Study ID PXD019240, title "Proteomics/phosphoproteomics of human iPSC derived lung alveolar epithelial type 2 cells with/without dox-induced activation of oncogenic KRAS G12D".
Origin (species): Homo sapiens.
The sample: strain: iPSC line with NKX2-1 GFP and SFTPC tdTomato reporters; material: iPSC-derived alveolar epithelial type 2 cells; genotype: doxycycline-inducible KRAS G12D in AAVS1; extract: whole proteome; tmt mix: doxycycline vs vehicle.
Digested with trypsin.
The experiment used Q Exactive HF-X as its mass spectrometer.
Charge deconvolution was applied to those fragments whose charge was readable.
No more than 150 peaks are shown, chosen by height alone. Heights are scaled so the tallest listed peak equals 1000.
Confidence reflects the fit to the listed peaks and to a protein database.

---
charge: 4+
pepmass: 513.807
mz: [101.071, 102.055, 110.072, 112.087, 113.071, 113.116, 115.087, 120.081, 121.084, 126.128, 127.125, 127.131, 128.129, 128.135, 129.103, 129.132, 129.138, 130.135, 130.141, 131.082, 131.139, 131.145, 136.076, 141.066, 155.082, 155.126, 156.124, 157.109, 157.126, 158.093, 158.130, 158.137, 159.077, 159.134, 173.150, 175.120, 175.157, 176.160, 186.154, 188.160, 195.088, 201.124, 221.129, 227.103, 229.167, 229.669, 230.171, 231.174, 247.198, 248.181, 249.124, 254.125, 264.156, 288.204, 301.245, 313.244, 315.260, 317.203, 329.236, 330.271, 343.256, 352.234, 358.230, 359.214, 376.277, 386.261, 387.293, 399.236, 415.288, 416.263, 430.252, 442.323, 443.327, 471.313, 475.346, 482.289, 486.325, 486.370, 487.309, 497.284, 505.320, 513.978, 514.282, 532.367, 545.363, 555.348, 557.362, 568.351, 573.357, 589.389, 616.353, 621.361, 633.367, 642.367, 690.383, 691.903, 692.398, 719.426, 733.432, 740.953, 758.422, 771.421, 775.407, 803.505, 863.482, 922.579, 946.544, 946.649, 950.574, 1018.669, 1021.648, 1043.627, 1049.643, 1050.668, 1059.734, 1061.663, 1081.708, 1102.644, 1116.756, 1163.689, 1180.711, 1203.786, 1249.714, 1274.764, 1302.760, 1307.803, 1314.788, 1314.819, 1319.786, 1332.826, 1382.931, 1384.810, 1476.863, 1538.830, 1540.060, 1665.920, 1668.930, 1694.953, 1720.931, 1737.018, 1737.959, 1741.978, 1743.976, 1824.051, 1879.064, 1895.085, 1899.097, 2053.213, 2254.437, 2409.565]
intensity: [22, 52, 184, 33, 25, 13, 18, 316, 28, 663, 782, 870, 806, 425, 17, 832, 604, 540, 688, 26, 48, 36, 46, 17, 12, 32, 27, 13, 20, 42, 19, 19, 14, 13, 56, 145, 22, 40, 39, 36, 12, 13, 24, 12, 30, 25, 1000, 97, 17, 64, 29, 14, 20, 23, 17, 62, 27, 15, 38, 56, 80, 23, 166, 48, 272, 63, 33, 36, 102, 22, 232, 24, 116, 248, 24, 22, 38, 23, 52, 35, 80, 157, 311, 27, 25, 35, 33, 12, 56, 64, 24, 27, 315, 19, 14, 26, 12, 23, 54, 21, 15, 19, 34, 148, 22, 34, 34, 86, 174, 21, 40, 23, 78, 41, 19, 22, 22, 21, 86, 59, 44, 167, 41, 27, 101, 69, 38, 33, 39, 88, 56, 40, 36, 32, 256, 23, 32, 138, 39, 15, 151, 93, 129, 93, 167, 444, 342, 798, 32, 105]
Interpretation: [+229.1629]-SK[+229.1629]EFVNRVEEK[+229.1629] [almost certain, 99%]
PTMs: a TMT 6/10/11-plex tag on the N-terminus, a TMT 6/10/11-plex tag on K2 and a TMT 6/10/11-plex tag on K11 | Calculated monoisotopic mass: 2051.1984 Da | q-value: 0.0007 | Species: Homo sapiens | Precursor neutral mass: 2051.199 Da | Residues whose order the peaks leave open: K2-E3, V8-E9
Peaks accounted for:
376.28	y1
505.32	y2
733.43	y4
1102.64	y7
1249.71	y8
317.20	b1
803.51	b3
950.57	b4
1049.64	b5
1163.69	b6
1319.79	b7
487.31	y2-H2O
616.35	y3-H2O
1302.76	b7-NH3
922.58	a4
1021.65	a5
102.06	imm. E
112.09	imm. R-NH3
120.08	imm. F
230.17	cleaved tag
126.13	reporter
127.13	reporter
127.13	reporter
128.13	reporter
128.14	reporter
129.13	reporter
129.14	reporter
130.14	reporter
130.14	reporter
131.14	reporter
131.15	reporter
121.08	imm. F M+1
231.17	cleaved tag M+1